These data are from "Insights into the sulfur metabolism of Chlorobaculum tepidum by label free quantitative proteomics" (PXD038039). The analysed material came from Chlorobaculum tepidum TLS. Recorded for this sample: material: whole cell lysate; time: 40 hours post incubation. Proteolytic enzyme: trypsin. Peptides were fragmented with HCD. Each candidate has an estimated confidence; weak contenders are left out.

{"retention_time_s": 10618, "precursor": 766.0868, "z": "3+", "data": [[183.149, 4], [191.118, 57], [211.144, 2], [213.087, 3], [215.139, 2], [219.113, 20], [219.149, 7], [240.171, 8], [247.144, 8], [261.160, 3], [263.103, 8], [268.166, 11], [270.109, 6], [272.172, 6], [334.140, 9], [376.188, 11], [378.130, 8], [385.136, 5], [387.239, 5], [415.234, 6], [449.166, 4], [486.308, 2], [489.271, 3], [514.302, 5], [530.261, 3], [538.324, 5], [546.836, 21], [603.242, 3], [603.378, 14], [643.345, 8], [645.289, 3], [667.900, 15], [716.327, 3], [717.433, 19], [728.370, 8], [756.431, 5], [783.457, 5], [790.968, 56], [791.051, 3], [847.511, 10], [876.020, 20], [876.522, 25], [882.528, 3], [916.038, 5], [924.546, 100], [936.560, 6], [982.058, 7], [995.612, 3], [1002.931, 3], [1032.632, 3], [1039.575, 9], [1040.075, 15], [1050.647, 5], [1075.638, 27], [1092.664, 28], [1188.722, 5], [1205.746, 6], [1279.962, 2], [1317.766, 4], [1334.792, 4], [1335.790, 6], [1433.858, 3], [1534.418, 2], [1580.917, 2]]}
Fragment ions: 272.17 -> y2+ +PR, 783.46 -> y6+, 882.53 -> y7+ +V, 995.61 -> y8+ +L, 1092.66 -> y9+ +P, 546.84 -> y9++, 1205.75 -> y10+ +I, 603.38 -> y10++, 1334.79 -> y11+ +E, 667.90 -> y11++, 1433.86 -> y12+ +V, 717.43 -> y12++, 1580.92 -> y13+ +F, 790.97 -> y13++, 847.51 -> y14++ +I, 876.02 -> y15++ +G, 924.55 -> y16++ +P, 982.06 -> y17++ +D, 1039.58 -> y18++ +D, 219.11 -> b2+ +AF, 334.14 -> b3+ +D, 449.17 -> b4+ +D, 603.24 -> b6+ +PG, 716.33 -> b7+ +I, 1075.64 -> y9-NH3+, 538.32 -> y9-NH3++, 1188.72 -> y10-NH3+, 1317.77 -> y11-NH3+, 916.04 -> y16-NH3++, 191.12 -> a2+, 183.15 -> int. IP-CO, 211.14 -> int. IP, 213.09 -> int. DP, 219.15 -> int. FV-CO, 247.14 -> int. FV, 261.16 -> int. IF, 263.10 -> int. FD, 268.17 -> int. PGI, 270.11 -> int. DPG, 376.19 -> int. FVE, 378.13 -> int. FDD, 385.14 -> int. DDPG, 415.23 -> int. PGIF, 489.27 -> int. IFVE, 514.30 -> int. PGIFV, 643.35 -> int. PGIFVE, 876.52 -> y15++ isotope, 1040.08 -> y18++ isotope, 1335.79 -> y11+ isotope
Best candidate: AFDDPGIFVEIPLVNQIRPR [99%]
Modified residues: none; Formula: C106H166N28O29; Monoisotopic mass: 2295.2376 Da; Error: +0.4 ppm; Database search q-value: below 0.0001; From protein: Type III restriction enzyme, res subunit (CT1730, Q8KBQ4); Precursor neutral mass: 2295.239 Da; Stretches of unproven order: A1-F2, N15-R18, P19-R20